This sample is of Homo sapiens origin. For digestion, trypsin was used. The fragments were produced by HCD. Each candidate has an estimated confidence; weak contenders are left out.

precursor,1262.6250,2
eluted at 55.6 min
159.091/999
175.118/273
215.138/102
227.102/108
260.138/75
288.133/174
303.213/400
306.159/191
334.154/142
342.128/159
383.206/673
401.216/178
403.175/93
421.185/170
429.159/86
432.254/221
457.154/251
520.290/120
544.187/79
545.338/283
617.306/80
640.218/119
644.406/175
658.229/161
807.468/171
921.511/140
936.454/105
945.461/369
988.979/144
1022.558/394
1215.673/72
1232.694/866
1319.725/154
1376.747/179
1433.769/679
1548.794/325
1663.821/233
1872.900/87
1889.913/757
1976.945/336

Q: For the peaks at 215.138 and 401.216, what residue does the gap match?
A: The two peaks differ by 186.078; this matches tryptophan (W), residue mass 186.079.

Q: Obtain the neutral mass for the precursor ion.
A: 2523.235 Da, i.e. (m/z − 1.00728) × 2.

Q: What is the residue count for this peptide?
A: The peptide has 22 residues.

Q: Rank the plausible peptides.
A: LTWFSPEDDGGSPITNYVIEKR
Reliability: 0.99
Alternatives: none

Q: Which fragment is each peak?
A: 159.091: immonium W, 175.118: y1, 215.138: b2, 227.102: int(PE), 260.138: int(TW-CO), 288.133: int(TW), 303.213: y2, 306.159: int(WF-CO), 334.154: int(WF), 342.128: int(PED), 383.206: b3-H2O, 401.216: b3, 403.175: int(WFS-H2O), 421.185: int(WFS), 429.159: int(SPED), 432.254: y3, 457.154: int(PEDD), 545.338: y4, 617.306: b5-H2O, 644.406: y5, 807.468: y6, 921.511: y7, 936.454: y17-H2O^2, 945.461: y17^2, 988.979: y18^2, 1022.558: y8, 1215.673: y10-NH3, 1232.694: y10, 1319.725: y11, 1376.747: y12, 1433.769: y13, 1548.794: y14, 1663.821: y15, 1872.900: y17-NH3, 1889.913: y17, 1976.945: y18

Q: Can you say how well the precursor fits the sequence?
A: Against the calculated m/z of 1262.6214, the error is +2.9 ppm.

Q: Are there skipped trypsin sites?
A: Missed cleavages: 1; C-terminal to K21.

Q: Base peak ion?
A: Identity of m/z 159.091: immonium W - the immonium ion of tryptophan.

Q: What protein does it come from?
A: Titin (TTN, Q8WZ42), residues 17562 to 17583.